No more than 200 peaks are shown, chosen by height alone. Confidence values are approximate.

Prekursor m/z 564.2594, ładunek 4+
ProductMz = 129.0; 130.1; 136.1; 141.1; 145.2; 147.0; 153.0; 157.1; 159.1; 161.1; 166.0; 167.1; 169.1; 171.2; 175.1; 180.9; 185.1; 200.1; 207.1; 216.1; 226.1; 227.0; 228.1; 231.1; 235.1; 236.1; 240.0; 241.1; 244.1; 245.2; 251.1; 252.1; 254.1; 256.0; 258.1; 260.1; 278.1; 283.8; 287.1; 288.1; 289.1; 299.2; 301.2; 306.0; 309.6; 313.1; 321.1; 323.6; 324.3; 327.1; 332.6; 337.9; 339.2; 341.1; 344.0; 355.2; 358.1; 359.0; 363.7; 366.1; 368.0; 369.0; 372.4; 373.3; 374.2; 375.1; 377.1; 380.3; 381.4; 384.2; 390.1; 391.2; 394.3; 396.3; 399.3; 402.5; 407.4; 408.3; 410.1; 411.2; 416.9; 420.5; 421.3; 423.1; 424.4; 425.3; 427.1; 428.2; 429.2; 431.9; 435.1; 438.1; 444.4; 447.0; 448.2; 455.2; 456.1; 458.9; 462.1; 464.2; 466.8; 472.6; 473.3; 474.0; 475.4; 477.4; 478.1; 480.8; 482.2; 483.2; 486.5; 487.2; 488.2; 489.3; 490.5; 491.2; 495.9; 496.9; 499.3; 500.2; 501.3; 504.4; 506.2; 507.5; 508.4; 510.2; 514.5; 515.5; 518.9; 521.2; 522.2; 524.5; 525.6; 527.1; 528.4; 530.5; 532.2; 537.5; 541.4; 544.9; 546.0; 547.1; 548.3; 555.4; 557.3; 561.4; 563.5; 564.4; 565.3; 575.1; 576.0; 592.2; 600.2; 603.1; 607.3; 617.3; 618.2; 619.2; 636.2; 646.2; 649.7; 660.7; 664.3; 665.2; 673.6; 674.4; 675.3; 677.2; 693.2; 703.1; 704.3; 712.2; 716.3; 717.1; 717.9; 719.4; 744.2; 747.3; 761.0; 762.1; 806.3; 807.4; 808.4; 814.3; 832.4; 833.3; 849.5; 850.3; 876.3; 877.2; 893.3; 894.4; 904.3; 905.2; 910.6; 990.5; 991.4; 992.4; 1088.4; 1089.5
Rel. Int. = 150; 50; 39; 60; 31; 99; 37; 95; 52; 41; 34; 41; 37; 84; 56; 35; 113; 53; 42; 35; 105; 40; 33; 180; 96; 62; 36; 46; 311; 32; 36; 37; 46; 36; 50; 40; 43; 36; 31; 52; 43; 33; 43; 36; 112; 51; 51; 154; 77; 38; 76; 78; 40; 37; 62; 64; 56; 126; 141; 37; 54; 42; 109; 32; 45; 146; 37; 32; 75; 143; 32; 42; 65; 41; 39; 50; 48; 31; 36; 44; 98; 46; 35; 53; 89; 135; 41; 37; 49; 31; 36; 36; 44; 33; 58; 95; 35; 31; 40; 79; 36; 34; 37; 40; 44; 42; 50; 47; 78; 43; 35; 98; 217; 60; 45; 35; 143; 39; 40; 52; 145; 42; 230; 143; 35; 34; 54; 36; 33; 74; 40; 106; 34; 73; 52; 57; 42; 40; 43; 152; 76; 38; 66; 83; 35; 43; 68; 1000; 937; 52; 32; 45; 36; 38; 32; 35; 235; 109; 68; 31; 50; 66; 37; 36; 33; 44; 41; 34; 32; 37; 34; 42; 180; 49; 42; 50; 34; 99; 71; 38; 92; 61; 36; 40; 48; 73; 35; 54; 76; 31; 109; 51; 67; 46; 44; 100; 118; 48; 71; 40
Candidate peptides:
  EEKHPASAQSTPSSTPHAS[+79.9663]PK (very high, 99%)
Modified residues: phosphorylation on S19; Calculated monoisotopic mass: 2253.0063 Da; Matched intensity: 19%; Backbone bonds with an ion: 9 of 20; Observed mass: 2253.008 Da; Residues whose order the peaks leave open: E1-A8, Q9-T11, S14-T15, P16-H17
Peak assignments: y1 at 147.0, y2 at 244.1, y3 at 411.2, y4 at 482.2, y6 at 716.3, y8 at 904.3, y9 at 991.4, y10 at 1088.4, y10++ at 544.9, y10+++ at 363.7, b8 at 850.3, y1-H2O at 129.0, y2-H2O at 226.1, y3-H3PO4 at 313.1, y4-H3PO4 at 384.2, y6-H3PO4 at 618.2, y9-H3PO4 at 893.3, a2 at 231.1, a3 or y6++ at 359.0, b10-H2O++ or b4 at 524.5, y9-H3PO4 M+1 at 894.4, y8 M+1 at 905.2, y9 M+1 at 992.4, y10 M+1 at 1089.5

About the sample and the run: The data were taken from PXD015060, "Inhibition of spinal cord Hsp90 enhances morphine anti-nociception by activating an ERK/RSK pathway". Organism(s): Mus musculus. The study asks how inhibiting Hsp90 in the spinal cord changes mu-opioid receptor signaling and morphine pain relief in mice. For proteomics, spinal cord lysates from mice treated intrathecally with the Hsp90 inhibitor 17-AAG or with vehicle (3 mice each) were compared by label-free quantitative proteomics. Conditions of this sample: material: spinal cord lysate; extract: SDS-PAGE gel slice, in-gel trypsin digest. Spectrometer: Orbitrap Fusion Lumos. Fragment m/z values are accurate only to about 0.5.